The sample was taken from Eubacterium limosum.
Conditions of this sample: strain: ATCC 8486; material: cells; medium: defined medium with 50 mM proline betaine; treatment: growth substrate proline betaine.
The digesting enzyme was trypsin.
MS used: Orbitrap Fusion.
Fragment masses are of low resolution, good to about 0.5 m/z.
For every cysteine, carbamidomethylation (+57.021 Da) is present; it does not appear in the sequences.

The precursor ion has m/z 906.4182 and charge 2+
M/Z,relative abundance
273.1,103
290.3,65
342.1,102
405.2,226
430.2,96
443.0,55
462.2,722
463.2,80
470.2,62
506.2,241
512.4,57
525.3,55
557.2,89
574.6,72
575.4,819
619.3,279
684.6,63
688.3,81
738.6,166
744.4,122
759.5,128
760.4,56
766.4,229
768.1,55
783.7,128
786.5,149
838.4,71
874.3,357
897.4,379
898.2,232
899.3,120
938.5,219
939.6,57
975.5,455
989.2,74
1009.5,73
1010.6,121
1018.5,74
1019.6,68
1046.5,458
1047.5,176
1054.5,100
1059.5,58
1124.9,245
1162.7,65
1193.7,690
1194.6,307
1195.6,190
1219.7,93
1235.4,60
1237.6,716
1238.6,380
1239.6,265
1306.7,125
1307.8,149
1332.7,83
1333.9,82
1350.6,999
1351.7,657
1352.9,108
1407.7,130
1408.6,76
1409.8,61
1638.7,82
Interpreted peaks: y2 +DR at 290.3; y3 +N[+0.9840] at 405.2; y4 +G at 462.2; y5 +L at 575.4; y6 +L at 688.3; y7 +A at 759.5; y8 +D at 874.3; y9 +T at 975.5; y10 +A at 1046.5; y11 +F at 1193.7; y12 +I at 1306.7; y15^2 +MGA at 783.7; b5 at 506.2; b6 +I at 619.3; b7 +F at 766.4; b9 +AT at 938.5; b12 +DAL at 1237.6; b13 +L at 1350.6; b14 +G at 1407.7; y2-NH3 at 273.1; b12-H2O at 1219.7; b13-H2O at 1332.7; p-H2O^2 at 897.4; p-NH3^2 at 898.2; y4 13C at 463.2; y7 13C at 760.4; b9 13C at 939.6; y10 13C at 1047.5; y11 13C at 1194.6; b12 13C at 1238.6; b13 13C at 1351.7; b14 13C at 1408.6
Call: DMMGAIFATDALLGN[+0.9840]DR
Probability correct: 0.95
Molecular formula: C76H122N20O27S2 | Bond coverage: 12 of 16 | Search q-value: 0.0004 | From protein: Methylcorrinoid:tetrahydrofolate methyltransferase (mtqA, P0DX08) | Species: Eubacterium limosum | Measured neutral mass: 1810.822 Da